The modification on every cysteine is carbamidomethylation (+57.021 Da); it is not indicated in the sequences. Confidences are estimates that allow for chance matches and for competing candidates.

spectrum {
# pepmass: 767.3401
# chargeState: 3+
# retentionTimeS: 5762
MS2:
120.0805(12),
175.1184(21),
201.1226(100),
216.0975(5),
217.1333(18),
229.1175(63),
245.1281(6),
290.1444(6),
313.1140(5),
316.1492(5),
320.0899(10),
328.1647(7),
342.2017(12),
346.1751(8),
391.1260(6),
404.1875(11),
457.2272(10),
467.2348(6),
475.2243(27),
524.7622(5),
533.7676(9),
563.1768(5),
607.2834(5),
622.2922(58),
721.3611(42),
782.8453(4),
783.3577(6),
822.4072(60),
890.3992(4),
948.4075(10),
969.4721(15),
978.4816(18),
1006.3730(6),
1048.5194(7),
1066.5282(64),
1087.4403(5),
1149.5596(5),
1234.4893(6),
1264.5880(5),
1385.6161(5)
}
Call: DIIDSQGDAGDM(ox)PFTVFANDR
Match confidence: confident
Molecular formula: C97H146N26O37S
Precursor mass error: -3.4 ppm
Matched intensity: 91%
Source protein: PEFG-CTERM sorting domain-containing protein (NVIE_022810, A0A060HTW6)
Position in protein: 184-204
Protein's organism: Nitrososphaera viennensis
Assignments: imm. F 120.0805 | y1+ 175.1184 | a2+ 201.1226 | SQ internal 216.0975 | PF-CO internal 217.1333 | b2+ 229.1175 | PF internal 245.1281 | y2+ 290.1444 | IDS internal 316.1492 | GDM(ox) internal 320.0899 | PFT-H2O internal 328.1647 | b3+ 342.2017 | PFT internal 346.1751 | AGDM(ox) internal 391.1260 | y3+ 404.1875 | b4+ 457.2272 | y4+ 475.2243 | y9-H2O++ 524.7622 | y9++ 533.7676 | y10++ 607.2834 | y5+ 622.2922 | y6+ 721.3611 | y7+ 822.4072 | y8+ 969.4721 | y9-H2O+ 1048.5194 | y9+ 1066.5282 | b11+ 1087.4403 | y10-CH4SO+ 1149.5596 | b12+ 1234.4893 | y11-CH4SO+ 1264.5880 | y12+ 1385.6161

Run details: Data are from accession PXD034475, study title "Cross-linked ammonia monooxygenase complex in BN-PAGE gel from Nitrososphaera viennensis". This sample is of Nitrososphaera viennensis EN76 origin. Experimental condition: strain: EN76; material: membrane protein complex (ammonia monooxygenase band); treatment: DSSO cross-linking; medium: freshwater medium with ammonium chloride and pyruvate, continuous culture; extract: DDM membrane extract, BN-PAGE band 7. Enzyme used for proteolysis: trypsin. Mass spectrometer Q Exactive HF, fragmentation HCD.